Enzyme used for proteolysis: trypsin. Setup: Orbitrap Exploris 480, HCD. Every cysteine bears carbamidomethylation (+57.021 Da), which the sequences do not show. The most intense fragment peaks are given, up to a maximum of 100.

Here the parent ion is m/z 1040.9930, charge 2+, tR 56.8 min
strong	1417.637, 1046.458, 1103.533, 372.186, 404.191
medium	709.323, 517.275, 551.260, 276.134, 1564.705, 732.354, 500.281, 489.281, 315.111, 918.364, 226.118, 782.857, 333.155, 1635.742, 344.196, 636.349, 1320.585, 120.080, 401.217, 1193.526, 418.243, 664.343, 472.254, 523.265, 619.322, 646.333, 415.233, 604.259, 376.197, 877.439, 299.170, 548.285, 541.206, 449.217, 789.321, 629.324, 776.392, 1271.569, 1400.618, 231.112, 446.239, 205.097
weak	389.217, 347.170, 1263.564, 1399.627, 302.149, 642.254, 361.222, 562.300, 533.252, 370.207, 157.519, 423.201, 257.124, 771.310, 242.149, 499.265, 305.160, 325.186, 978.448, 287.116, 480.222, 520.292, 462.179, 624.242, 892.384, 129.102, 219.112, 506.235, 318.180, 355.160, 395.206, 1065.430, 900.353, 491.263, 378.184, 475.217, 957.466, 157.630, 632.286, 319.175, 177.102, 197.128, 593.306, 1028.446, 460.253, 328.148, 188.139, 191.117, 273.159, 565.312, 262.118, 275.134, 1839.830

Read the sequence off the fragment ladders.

Since the precursor at m/z 1040.9930 has charge 2+, its neutral mass is 2079.971 Da.

The y ladder begins at 19.018 (water plus a proton) and is read from the C-terminus:
y2 275.134: +256.116 = a gap consistent with Q + Q
y3 372.186: +97.052 = P
y4 500.281: +128.095 = K
y5 629.324: +129.043 = E
y6 776.392: +147.068 = F
y7 877.439: +101.047 = T
y9 1103.533: +226.094 = possibly E + P
y10 1263.564: +160.031 = C(+57.02)
y11 1320.585: +57.021 = G
y12 1417.637: +97.052 = P
y13 1564.705: +147.068 = F
y14 1635.742: +71.037 = A
y16 1839.830: +204.088 = possibly F + G
Beyond the last y ion, up to the whole peptide (MH+): 241.15 = possibly L/I + Q

In the b series, reading runs from the N-terminus and begins at a proton (1.007):
b? 242.149: +241.142 = possibly L/I + Q
b? 299.170: +57.021 = G
b? 446.239: +147.069 = F
b? 517.275: +71.036 = A
b? 664.343: +147.068 = F
b? 978.448: +314.105 = an open gap

So far the sequence reads [gap 241.142]GFAFPGC[gap 226.094]TFEKP[gap 256.116], with masses in place of the unread parts.

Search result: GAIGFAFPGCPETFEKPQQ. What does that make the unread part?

241.142: GAI, 241.143 by calculation
226.094: PE, 226.095 by calculation
256.116: QQ, 256.117 by calculation
Whole peptide: calculated 2079.972 Da, measured 2079.971.

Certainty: confident
Explained peaks: 120.080 F immonium, 177.102 int GF-28, 191.117 int FA-28, 205.097 int GF, 219.112 int FA, 226.118 int PQ, 242.149 b3, 257.124 y2-18, 275.134 y2, 276.134 int GFA, 299.170 b4, 302.149 int FPG, 315.111 int PGC, 318.180 int IGF, 328.148 int PET, 355.160 y3-17, 372.186 y3, 389.217 int AIGF, 418.243 a5, 423.201 int GFAF, 446.239 b5, 462.179 int FPGC, 475.217 int PETF, 489.281 a6, 499.265 b6-18, 500.281 y4, 517.275 b6, 541.206 int PGCPE, 604.259 int PETFE, 629.324 y5, 632.286 y10^2+, 636.349 a7, 642.254 int PGCPET, 646.333 b7-18, 664.343 b7, 709.323 y12^2+, 732.354 int PETFEK, 776.392 y6, 782.857 y13^2+, 877.439 y7, 978.448 b10, 1103.533 y9, 1263.564 y10, 1320.585 y11, 1399.627 y12-18, 1400.618 y12-17, 1417.637 y12, 1564.705 y13, 1635.742 y14, 1839.830 y16